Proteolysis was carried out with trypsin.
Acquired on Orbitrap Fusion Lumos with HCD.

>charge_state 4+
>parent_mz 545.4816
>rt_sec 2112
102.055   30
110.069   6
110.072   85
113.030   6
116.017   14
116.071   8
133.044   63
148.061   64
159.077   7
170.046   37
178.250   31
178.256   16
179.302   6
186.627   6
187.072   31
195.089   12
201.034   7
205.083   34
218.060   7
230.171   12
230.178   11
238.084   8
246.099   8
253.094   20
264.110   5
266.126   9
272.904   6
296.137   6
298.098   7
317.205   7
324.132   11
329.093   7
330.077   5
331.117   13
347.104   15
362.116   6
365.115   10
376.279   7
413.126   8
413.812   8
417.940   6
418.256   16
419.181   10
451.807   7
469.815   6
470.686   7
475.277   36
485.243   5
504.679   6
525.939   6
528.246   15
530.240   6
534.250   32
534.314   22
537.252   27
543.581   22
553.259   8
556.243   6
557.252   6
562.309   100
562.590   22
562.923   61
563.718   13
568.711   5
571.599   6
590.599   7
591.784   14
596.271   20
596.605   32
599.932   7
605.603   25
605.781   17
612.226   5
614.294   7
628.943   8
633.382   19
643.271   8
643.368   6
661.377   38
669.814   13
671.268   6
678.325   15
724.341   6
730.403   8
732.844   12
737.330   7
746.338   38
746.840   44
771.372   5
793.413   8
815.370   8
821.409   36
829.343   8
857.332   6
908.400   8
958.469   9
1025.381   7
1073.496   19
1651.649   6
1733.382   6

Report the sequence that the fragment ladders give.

Precursor (4+) at m/z 545.4816: neutral mass 2177.897 Da.

Beginning at water plus a proton (19.018), read the y ions from the C-terminus:
y1 148.061: +129.043 = E
y2 205.083: +57.022 = G
y3 365.115: +160.032 = C(+57.02)
Final y -> MH+: 1813.79 = a stretch that the mass alone does not identify

b-ion series, N-terminus onward, starting at 1.007 (a proton):
b1 317.205: +316.198 = S with the terminal +229.16
b2 418.256: +101.051 = T
b3 475.277: +57.021 = G
b4 562.309: +87.032 = S
b5 661.377: +99.068 = V
b6 821.409: +160.032 = C(+57.02)
b7 958.469: +137.060 = H
b8 1073.496: +115.027 = D

From b 1073.496, y 365.115 and the neutral mass: 741.30 = a stretch that the mass alone does not identify

That gives (+229.16)-STGSVC(+57.02)HD<gap 741.30>C(+57.02)GE; these steps do not settle the rest.

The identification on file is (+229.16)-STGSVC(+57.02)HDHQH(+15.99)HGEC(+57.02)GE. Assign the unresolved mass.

741.30 = HQH(+15.99)HGE (calculated 741.294)
Its calculated mass is 2177.881 Da, and the precursor gives 2177.897.

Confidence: highly likely
Other candidates: (+229.16)-STGSVC(+57.02)HDHQHH(+15.99)GEC(+57.02)GE - less likely
Marked peaks (first sequence): 562.31 -> b4 | 110.07 -> imm(H) | 148.06 -> y1 | 133.04 -> imm(C(cam)) | 746.84 -> b11++ iso1 | 661.38 -> b5 | 746.34 -> b11++ | 475.28 -> b3 | 821.41 -> b6 | 205.08 -> y2 | 187.07 -> y2-H2O | 102.06 -> imm(E) | 537.25 -> b8++ | 605.60 -> b14+++ | 562.59 -> b13+++ | 534.31 -> a4 | 543.58 -> b12+++ | 253.09 -> internal-HD | 633.38 -> a5 | 1073.50 -> b8 | 605.78 -> b9++ | 418.26 -> b2 | 347.10 -> y3-H2O | 528.25 -> b8-H2O++ | 669.81 -> b10++ | 230.17 -> cleaved tag | 195.09 -> internal-HG | 324.13 -> internal-HGE | 419.18 -> internal-HQH(+15.99) | 365.12 -> y3 | 958.47 -> b7 | 266.13 -> internal-HQ | 413.13 -> internal-C(+57.02)HD | 793.41 -> a6 | 298.10 -> internal-C(+57.02)H | 737.33 -> b11-H2O++ | 159.08 -> internal-TG | 317.21 -> b1 | 218.06 -> internal-C(+57.02)G | 643.37 -> b5-H2O | 556.24 -> internal-HQH(+15.99)H